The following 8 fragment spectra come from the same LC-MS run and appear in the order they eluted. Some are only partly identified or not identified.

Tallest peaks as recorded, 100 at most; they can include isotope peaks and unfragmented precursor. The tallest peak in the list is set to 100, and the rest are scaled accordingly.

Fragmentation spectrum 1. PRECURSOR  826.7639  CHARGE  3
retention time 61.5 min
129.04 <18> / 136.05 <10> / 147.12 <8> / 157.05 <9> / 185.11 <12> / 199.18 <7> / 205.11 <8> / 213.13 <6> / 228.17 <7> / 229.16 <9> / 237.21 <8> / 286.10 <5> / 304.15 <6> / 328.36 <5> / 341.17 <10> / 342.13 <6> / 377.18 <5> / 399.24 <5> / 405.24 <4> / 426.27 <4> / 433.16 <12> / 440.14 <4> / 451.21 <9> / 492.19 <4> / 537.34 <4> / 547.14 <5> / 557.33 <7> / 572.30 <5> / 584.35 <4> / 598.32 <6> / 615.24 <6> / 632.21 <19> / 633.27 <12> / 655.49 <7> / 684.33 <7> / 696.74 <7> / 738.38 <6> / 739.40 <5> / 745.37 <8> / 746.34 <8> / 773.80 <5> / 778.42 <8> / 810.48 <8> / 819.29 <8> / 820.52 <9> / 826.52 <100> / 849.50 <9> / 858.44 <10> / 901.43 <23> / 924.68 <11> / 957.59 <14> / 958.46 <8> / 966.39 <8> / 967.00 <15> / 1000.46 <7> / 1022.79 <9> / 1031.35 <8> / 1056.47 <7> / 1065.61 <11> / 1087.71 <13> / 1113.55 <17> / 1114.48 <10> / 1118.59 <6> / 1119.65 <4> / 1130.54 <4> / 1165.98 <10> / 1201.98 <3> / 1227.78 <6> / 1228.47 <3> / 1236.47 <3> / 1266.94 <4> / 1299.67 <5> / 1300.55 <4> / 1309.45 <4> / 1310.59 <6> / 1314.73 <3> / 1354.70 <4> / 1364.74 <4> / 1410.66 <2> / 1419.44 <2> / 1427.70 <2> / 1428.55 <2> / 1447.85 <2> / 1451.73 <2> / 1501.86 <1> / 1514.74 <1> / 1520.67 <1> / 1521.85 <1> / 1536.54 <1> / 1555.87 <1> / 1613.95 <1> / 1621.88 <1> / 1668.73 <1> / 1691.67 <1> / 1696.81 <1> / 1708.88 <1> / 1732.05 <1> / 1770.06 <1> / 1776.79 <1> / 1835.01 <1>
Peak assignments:
* 147.12 = y1 +K
* 901.43 = y8
* 451.21 = y8^2
* 1113.55 = y10 +PD
* 557.33 = y10^2
* 1299.67 = y12 +GE
* 1427.70 = y13 +Q
* 1555.87 = y14 +K
* 778.42 = y14^2
* 849.50 = y16^2 +AA
* 966.39 = y18^2 +YA
* 1022.79 = y19^2 +I
* 1087.71 = y20^2 +E
* 205.11 = b2 +FG
* 304.15 = b3 +V
* 433.16 = b4 +E
* 426.27 = b8^2
* 1364.74 = b13
* 129.04 = y1-H2O
* 1410.66 = y13-NH3
* 286.10 = b3-H2O
* 405.24 = a4
* 1165.98 = b22^2 or y22^2
* 820.52 = prec-H2O^3
* 136.05 = Y immonium
* 1114.48 = y10 iso1
* 1300.55 = y12 iso1
* 1428.55 = y13 iso1
Proposed peptides:
- FGVEIYAAAKQGEPDPELNTSLK picked at isotope +1	0.90

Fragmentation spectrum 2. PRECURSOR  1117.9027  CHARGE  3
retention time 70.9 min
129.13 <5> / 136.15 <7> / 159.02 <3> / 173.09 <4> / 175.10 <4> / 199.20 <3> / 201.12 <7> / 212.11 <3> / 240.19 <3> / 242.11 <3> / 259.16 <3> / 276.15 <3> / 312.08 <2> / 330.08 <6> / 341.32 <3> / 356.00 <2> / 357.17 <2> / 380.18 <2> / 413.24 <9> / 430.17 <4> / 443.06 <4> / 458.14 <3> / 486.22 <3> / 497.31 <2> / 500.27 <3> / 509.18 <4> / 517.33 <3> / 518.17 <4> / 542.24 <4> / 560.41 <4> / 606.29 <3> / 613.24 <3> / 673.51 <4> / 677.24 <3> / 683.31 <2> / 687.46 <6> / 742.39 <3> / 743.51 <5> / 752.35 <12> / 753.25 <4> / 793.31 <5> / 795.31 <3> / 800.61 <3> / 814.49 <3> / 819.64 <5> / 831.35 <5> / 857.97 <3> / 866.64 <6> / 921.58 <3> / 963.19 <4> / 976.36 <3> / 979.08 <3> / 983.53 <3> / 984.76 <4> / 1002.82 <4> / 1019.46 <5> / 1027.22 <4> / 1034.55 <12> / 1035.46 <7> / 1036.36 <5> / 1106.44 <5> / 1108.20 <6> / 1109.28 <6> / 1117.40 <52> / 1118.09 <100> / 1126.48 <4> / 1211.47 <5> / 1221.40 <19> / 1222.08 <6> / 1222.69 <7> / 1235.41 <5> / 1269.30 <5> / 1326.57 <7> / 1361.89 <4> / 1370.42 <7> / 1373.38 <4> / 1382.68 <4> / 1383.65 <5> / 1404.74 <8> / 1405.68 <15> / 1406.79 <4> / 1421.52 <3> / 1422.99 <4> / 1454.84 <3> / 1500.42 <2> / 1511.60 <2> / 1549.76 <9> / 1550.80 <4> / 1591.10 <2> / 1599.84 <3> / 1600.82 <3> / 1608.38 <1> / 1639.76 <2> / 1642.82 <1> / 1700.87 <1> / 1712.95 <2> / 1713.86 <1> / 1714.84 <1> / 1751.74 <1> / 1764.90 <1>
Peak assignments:
* 276.15 = y2 +EK
* 413.24 = y3 +H
* 752.35 = y6 +PEI
* 866.64 = y7 +N
* 1034.55 = y9 +PA
* 1382.68 = y12 +FSN
* 1751.74 = y15 +LQQ
* 1221.40 = y20^2
* 1326.57 = y22^2 +NP
* 1370.42 = y23^2 +S
* 1405.68 = y24^2 +A
* 201.12 = b2 +AE
* 330.08 = b3 +E
* 542.24 = b5 +IV
* 613.24 = b6 +A
* 1211.47 = b11
* 606.29 = b11^2
* 921.58 = b16^2
* 129.13 = y1-H2O
* 259.16 = y2-NH3
* 312.08 = b3-H2O
* 1404.74 = b25-H2O^2
* 173.09 = a2
* 136.15 = Y immonium
* 753.25 = y6 iso1
* 1035.46 = y9 iso1
Proposed peptides:
- AEEIVASNPEK[Carbamyl]YLLLQQFSNPANPEIHEK	0.75
- something unlisted	0.25

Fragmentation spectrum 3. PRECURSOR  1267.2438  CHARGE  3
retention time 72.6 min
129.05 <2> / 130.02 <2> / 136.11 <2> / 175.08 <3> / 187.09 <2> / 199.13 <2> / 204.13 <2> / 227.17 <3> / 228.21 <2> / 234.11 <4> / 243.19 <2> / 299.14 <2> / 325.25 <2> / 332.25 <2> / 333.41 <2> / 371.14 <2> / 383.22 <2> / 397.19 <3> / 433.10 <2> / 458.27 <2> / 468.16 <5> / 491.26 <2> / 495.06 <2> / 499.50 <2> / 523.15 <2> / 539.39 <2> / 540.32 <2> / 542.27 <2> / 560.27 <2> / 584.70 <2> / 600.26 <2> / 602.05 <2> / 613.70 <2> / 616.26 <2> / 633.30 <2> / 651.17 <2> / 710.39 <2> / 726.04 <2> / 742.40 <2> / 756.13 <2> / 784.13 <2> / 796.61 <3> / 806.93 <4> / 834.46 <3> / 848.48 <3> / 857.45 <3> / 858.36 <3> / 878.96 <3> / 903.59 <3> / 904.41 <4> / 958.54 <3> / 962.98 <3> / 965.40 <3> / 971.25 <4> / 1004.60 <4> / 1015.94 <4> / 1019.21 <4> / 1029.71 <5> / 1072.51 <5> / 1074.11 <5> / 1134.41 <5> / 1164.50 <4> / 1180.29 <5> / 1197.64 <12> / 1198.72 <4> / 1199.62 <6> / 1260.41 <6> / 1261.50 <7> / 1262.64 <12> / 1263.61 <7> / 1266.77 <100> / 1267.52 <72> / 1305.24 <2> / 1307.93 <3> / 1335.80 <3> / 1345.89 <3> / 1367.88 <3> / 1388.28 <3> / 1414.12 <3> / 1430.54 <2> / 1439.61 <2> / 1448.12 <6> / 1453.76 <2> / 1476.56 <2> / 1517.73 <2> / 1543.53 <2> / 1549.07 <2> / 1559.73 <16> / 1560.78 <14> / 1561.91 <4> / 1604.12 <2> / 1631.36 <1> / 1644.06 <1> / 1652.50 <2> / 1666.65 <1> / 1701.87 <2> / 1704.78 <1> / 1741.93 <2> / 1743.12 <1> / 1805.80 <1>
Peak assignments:
* 234.11 = y2 +SK
* 397.19 = y3 +Y
* 199.13 = y3^2
* 468.16 = y4 +A
* 539.39 = y5 +A
* 904.41 = y8 +AMY
* 1019.21 = y9 +D
* 1453.76 = y25^2
* 1517.73 = y26^2 +K
* 187.09 = b3^2 +SRE
* 633.30 = b5 +FL
* 806.93 = b13^2
* 857.45 = b14^2 +T
* 1029.71 = b17^2 +SQE
* 1448.12 = b24^2
* 1549.07 = b26^2 +AM
* 129.05 = y1-H2O
* 1164.50 = y10-H2O
* 616.26 = b5-NH3
* 1260.41 = prec-H2O^3
* 136.11 = Y immonium
Proposed peptides:
- SREFLMKDAYSFHTSQESLQETYDAMYAAYSK picked at isotope +2	0.75
- SREFLMKDAYSFHTSQESLQ[Deamidated]ETYDAMYAAYSK picked at isotope +1	0.15
- SREFLMKDAYSFHTSQ[Deamidated]ESLQETYDAMYAAYSK picked at isotope +1	0.10
The extra dalton could be deamidation or an isotope peak.

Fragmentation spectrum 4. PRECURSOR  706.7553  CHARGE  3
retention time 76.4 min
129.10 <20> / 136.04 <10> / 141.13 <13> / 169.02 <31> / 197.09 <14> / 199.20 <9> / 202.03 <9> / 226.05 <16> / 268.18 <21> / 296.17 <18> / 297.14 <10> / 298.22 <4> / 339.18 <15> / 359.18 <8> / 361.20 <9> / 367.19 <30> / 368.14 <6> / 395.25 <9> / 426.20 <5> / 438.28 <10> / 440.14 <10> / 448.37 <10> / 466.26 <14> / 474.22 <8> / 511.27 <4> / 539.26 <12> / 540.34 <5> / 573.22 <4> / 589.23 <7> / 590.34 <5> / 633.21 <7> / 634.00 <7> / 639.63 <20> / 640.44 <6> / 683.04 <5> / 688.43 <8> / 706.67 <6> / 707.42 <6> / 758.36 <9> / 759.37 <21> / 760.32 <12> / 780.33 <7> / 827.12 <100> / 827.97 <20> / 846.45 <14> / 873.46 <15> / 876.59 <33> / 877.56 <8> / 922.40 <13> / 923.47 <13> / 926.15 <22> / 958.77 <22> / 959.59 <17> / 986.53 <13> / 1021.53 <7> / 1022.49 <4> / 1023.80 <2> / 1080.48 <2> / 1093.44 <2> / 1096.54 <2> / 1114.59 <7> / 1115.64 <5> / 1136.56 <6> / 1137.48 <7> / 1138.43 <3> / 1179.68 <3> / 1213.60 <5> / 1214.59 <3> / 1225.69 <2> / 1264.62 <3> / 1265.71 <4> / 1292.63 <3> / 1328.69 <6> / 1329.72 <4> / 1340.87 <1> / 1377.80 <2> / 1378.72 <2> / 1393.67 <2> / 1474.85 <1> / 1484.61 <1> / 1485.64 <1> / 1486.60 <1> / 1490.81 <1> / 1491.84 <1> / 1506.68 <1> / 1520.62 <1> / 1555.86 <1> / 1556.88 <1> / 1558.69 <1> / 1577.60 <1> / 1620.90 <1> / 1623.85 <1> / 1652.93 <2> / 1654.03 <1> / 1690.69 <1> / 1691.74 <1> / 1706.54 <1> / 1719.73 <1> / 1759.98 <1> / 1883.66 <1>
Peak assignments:
* 361.20 = y3 +TIK
* 474.22 = y4 +I
* 573.22 = y5 +V
* 758.36 = y7 +GQ
* 873.46 = y8 +N[Deamidated]
* 1213.60 = y11 +VKI
* 1328.69 = y12 +D
* 1555.86 = y15 +AGV
* 1652.93 = y16 +P
* 827.12 = y16^2
* 876.59 = y17^2 +V
* 926.15 = y18^2 +V
* 683.04 = y20^3 +PV
* 169.02 = b2 +AP
* 268.18 = b3 +V
* 367.19 = b4 +V
* 466.26 = b5 +V
* 129.10 = y1-H2O
* 1096.54 = y10-H2O
* 141.13 = a2
* 339.18 = a4
* 438.28 = a5
* 368.14 = b4 iso1
* 1214.59 = y11 iso1
* 1329.72 = y12 iso1
* 1654.03 = y16 iso1
Proposed peptides:
- APVVVPAGVDVKIN[Deamidated]GQVITIK	0.90
- APVVVPAGVDVKINGQ[Deamidated]VITIK	0.10
Too few site-determining ions to place the modification firmly.

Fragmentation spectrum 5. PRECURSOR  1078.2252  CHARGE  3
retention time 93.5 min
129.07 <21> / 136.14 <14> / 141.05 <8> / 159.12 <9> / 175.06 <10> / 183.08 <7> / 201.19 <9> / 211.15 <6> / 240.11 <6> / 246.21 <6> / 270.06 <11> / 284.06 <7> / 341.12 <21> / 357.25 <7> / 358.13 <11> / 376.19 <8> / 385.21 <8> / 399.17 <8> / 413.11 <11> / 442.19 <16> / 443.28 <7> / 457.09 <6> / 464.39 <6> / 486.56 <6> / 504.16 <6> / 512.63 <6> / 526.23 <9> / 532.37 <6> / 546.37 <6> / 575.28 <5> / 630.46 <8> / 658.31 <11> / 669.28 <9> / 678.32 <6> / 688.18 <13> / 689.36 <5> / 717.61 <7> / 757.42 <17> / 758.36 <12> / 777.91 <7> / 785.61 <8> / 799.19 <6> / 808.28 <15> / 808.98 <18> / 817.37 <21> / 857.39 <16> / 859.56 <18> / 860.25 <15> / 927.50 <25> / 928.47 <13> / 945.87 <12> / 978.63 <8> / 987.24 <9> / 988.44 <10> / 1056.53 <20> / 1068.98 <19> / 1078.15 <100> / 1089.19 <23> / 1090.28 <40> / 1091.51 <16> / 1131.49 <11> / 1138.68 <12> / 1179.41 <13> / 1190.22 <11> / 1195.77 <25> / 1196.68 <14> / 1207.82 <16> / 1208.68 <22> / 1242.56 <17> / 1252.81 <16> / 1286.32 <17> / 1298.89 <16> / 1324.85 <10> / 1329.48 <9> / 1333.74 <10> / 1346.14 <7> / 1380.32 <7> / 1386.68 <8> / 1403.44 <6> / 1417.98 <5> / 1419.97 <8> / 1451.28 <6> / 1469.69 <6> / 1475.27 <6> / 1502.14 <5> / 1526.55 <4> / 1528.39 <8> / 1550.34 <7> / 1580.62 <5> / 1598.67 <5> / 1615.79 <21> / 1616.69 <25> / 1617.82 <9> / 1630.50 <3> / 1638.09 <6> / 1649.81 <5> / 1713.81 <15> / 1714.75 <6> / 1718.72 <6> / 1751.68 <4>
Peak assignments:
* 175.06 = y1 +R
* 658.31 = y6
* 757.42 = y7 +V
* 927.50 = y9 +GI
* 464.39 = y9^2
* 1615.79 = y15
* 808.28 = y15^2
* 987.24 = y18^2 +PLF
* 1207.82 = y22^2
* 1329.48 = y24^2 +IE
* 575.28 = b5
* 688.18 = b6 +I
* 817.37 = b7 +E
* 630.46 = b11^2
* 1469.69 = b13 +PL
* 1616.69 = b14 +F
* 808.98 = b14^2
* 1713.81 = b15 +P
* 857.39 = b15^2
* 399.17 = y3-NH3
* 1598.67 = b14-H2O
* 136.14 = Y immonium
* 689.36 = b6 iso1
* 928.47 = y9 iso1
* 1617.82 = b14 iso1
* 1714.75 = b15 iso1
Proposed peptides:
- KMDVTIEPSEEPLFPADELYGIVGANLKR picked at isotope +1	0.80
- something unlisted	0.20

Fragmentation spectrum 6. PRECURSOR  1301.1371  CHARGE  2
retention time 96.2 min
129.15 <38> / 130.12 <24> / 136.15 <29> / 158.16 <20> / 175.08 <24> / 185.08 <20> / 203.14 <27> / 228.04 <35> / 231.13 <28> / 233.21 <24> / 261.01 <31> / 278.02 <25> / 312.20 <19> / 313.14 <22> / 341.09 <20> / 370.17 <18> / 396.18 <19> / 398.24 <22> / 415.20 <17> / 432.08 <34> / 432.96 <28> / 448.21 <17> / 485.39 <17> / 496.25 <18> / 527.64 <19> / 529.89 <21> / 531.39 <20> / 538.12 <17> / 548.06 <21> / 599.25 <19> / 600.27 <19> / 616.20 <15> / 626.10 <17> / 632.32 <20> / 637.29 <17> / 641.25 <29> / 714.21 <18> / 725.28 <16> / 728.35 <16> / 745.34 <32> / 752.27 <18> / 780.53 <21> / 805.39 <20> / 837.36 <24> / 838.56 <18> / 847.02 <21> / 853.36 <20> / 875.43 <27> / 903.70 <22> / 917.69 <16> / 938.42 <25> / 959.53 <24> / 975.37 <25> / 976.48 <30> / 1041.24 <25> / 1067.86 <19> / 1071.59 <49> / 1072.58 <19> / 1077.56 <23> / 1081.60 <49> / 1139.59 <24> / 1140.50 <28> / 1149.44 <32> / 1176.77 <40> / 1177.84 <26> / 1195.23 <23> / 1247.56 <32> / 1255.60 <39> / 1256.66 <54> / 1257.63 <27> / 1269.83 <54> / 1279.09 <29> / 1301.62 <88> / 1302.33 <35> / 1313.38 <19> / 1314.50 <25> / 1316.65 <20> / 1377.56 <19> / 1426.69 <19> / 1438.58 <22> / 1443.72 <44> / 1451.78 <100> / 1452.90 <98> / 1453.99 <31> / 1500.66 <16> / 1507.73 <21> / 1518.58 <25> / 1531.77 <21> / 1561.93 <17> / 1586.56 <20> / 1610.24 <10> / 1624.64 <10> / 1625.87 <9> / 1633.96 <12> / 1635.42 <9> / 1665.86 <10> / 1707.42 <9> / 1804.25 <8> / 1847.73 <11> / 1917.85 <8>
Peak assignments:
* 175.08 = y1 +R
* 485.39 = y3 +YF
* 728.35 = y5 +QN[Deamidated]
* 875.43 = y6 +F
* 976.48 = y7 +T
* 1176.77 = y9 +SI
* 1247.56 = y10 +A
* 1140.50 = b10
* 158.16 = y1-NH3
* 959.53 = y7-NH3
* 396.18 = b4-H2O
* 637.29 = b6-H2O
* 752.27 = b7-NH3
* 136.15 = Y immonium
* 1177.84 = y9 iso1
Proposed peptides:
- EGVQIQNENQTLASITFQN[Deamidated]YFR	0.60
- EGVQIQNENQTLASITFQ[Deamidated]NYFR	0.25
Too few site-determining ions to place the modification firmly.

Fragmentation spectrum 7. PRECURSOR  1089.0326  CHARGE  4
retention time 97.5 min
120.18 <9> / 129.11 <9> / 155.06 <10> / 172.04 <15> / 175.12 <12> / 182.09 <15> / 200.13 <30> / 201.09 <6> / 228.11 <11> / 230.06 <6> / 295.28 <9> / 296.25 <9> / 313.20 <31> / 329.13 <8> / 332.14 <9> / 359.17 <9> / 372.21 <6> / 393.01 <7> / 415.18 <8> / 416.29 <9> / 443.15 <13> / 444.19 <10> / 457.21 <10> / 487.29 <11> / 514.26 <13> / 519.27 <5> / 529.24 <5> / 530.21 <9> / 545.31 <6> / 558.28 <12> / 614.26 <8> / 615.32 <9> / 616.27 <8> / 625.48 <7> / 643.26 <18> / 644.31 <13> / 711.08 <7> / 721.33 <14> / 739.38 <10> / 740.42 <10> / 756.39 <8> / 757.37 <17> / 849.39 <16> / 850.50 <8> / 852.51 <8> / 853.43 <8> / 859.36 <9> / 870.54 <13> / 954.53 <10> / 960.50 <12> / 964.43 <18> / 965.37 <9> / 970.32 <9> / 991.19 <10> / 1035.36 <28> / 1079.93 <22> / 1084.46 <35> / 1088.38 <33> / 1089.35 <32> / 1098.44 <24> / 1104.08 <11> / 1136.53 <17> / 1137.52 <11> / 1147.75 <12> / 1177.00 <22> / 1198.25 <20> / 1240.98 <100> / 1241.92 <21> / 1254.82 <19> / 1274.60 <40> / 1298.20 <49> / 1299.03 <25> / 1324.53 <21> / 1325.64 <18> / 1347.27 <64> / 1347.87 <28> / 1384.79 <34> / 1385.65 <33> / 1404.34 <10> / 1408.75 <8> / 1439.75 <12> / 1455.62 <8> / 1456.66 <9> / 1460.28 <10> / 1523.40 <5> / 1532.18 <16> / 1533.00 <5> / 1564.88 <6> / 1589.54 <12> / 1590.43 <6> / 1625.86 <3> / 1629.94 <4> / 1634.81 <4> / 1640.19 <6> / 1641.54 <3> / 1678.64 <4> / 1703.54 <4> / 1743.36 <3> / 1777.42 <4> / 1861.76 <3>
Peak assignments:
* 175.12 = y1 +R
* 359.17 = y3 +AL
* 487.29 = y4 +Q
* 558.28 = y5 +A
* 721.33 = y6 +Y
* 849.39 = y7 +Q
* 964.43 = y8 +D
* 1035.36 = y9 +A
* 1136.53 = y10 +T
* 1324.53 = y12 +GM
* 1455.62 = y13 +M
* 991.19 = y18^2
* 1439.75 = y25^2
* 1532.18 = y27^2 +GK
* 1589.54 = y28^2 +D
* 1703.54 = y30^2 +QV
* 1240.98 = y33^3 +PAF
* 1274.60 = y34^3 +T
* 1298.20 = y35^3 +A
* 1347.27 = y36^3 +F
* 1408.75 = y38^3 +AI
* 200.13 = b2 +QA
* 313.20 = b3 +I
* 1523.40 = y27-H2O^2
* 182.09 = b2-H2O
* 295.28 = b3-H2O
* 443.15 = b4-NH3
* 514.26 = b5-NH3
* 614.26 = b6-H2O
* 615.32 = b6-NH3
* 1456.66 = b14-H2O
* 1743.36 = b32-H2O^2
* 172.04 = a2
* 1384.79 = b25^2 or y37^3
* 1084.46 = prec-H2O^4
* 120.18 = F immonium
* 850.50 = y7 iso1
* 965.37 = y8 iso1
* 1137.52 = y10 iso1
* 1325.64 = y12 iso1
Proposed peptides:
- QAIFATPAFQVDGKFDNSRYN[Deamidated]GILNQMGMTADQYAQALR picked at isotope +1	0.50
- QAIFATPAFQVDGKFDNSRYNGILNQMGMTADQYAQALR picked at isotope +2	0.15
- QAIFATPAFQVDGKFDNSRYNGILN[Deamidated]QMGMTADQYAQALR picked at isotope +1	0.10
- QAIFATPAFQVDGKFDN[Deamidated]SRYNGILNQMGMTADQYAQALR picked at isotope +1	0.05
- something unlisted	0.20
The extra dalton could be deamidation or an isotope peak.

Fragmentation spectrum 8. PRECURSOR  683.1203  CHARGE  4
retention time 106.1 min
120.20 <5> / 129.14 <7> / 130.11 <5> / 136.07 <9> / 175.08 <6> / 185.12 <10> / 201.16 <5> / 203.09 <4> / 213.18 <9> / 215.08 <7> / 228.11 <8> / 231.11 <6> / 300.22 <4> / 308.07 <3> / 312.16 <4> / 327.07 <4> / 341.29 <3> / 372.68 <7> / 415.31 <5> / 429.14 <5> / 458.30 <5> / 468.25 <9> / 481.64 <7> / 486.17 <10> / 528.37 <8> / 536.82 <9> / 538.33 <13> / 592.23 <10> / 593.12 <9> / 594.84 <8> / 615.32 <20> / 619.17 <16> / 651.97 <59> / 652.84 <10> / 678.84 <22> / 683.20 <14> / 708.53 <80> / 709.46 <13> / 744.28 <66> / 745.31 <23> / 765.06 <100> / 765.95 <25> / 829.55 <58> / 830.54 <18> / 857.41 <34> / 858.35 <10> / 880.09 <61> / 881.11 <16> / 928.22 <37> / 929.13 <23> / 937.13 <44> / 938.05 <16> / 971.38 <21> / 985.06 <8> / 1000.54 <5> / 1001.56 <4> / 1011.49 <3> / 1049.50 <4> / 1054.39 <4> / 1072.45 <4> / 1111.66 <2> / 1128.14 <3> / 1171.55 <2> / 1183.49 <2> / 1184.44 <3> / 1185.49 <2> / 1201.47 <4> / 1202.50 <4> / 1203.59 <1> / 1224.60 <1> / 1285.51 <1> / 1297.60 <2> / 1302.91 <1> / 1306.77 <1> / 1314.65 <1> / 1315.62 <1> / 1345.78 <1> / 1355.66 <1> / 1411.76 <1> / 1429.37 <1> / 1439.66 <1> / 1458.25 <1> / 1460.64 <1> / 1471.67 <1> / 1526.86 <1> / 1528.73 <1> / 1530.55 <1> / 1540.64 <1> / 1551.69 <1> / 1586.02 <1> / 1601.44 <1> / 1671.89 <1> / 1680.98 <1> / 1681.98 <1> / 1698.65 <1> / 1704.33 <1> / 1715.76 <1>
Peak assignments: no assignments
Proposed peptides: no confident match

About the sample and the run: The peptides come from proteins digested with trypsin. Acquisition: HCD on Orbitrap Fusion. MS2 resolution: low (0.5 m/z tolerance).